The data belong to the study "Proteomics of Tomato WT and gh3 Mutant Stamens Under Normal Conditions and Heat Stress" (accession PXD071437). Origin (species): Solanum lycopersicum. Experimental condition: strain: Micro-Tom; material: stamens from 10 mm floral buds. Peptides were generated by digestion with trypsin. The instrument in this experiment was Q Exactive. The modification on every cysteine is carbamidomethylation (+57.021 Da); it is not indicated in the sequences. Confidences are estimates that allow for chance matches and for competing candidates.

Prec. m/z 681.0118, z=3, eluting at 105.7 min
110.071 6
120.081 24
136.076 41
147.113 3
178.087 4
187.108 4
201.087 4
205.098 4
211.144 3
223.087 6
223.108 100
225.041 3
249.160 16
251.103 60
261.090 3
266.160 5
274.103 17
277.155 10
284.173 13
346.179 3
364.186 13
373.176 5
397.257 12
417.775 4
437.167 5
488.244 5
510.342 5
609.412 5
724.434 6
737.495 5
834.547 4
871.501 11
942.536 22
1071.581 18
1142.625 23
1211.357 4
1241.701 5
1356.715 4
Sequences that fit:
1. SYLYSADVAEAFDVILHK [almost certain]
Mods: none; Molecular formula: C95H141N21O29; Monoisotopic mass: 2040.0204 Da; Mass error: -3.3 ppm; Protein's organism: Solanum lycopersicum; Precursor neutral mass: 2040.014 Da; Order taken from the database: S1-Y2, Y4-A6
Peak identities: {"a2": 223.108, "b2": 251.103, "Imm-Y": 136.076, "Imm-F": 120.081, "y10": 1142.625, "y8": 942.536, "y9": 1071.581, "int(SAD)": 274.103, "int(YL-CO)": 249.160, "y2": 284.173, "b3": 364.186, "y3": 397.257, "y7": 871.501, "int(YL)": 277.155, "y6": 724.434, "Imm-H": 110.071, "y11": 1241.701, "y5": 609.412, "y2-H2O": 266.160, "int(YSAD)": 437.167, "y4": 510.342, "y12": 1356.715, "int(AE)": 201.087, "b3-H2O": 346.179, "y1": 147.113}